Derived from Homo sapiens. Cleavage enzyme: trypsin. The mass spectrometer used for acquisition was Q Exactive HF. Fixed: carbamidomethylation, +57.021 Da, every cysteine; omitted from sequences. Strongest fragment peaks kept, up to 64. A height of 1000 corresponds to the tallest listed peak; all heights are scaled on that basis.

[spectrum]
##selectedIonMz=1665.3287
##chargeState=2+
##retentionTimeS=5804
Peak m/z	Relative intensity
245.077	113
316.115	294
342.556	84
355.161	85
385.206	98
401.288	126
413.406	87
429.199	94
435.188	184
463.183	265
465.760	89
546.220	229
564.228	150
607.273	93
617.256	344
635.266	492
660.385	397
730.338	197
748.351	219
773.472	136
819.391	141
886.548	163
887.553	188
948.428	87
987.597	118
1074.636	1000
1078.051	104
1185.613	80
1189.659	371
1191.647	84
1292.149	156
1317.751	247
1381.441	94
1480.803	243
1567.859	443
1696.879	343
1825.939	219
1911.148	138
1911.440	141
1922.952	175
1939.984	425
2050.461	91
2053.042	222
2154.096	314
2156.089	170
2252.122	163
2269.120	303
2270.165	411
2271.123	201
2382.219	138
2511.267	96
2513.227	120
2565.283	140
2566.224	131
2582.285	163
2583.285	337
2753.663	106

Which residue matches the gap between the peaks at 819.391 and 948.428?
They sit 129.037 apart, and that matches glutamate (E) (residue mass 129.043).

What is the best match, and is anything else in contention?
TAFDEAIAELDTLNEESYKDSTLIMQLLR, high, 99%

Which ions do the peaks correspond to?
245.08 internal DE, 316.12 internal DEA, 385.21 internal EAIA, 401.29 y(3), 429.20 internal DEAI, 435.19 b(4), 463.18 internal AFDE, 546.22 b(5)-18, 564.23 b(5), 607.27 a(6), 617.26 b(6)-18, 635.27 b(6), 660.39 y(5), 730.34 b(7)-18, 748.35 b(7), 773.47 y(6), 819.39 b(8), 886.55 y(7), 948.43 b(9), 987.60 y(8), 1074.64 y(9), 1189.66 y(10), 1317.75 y(11), 1480.80 y(12), 1567.86 y(13), 1696.88 y(14), 1825.94 y(15), 1922.95 y(16)-17, 1939.98 y(16), 2053.04 y(17), 2154.10 y(18), 2252.12 y(19)-17, 2269.12 y(19), 2382.22 y(20), 2511.27 y(21), 2565.28 y(22)-17, 2582.29 y(22), 2583.29 y(22) iso1

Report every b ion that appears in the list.
b4, b5, b6, b7, b8 and b9.

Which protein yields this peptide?
14-3-3 protein beta/alpha (YWHAB, P31946), residues 196 to 224.

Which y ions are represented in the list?
y3, y5, y6, y7, y8, y9, y10, y11, y12, y13, y14, y15, y16, y17, y18, y19, y20, y21 and y22.

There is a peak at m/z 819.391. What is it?
m/z: 819.391 | Ion: b(8) | Description: the first 8 residues (TAFDEAIA), charge 1+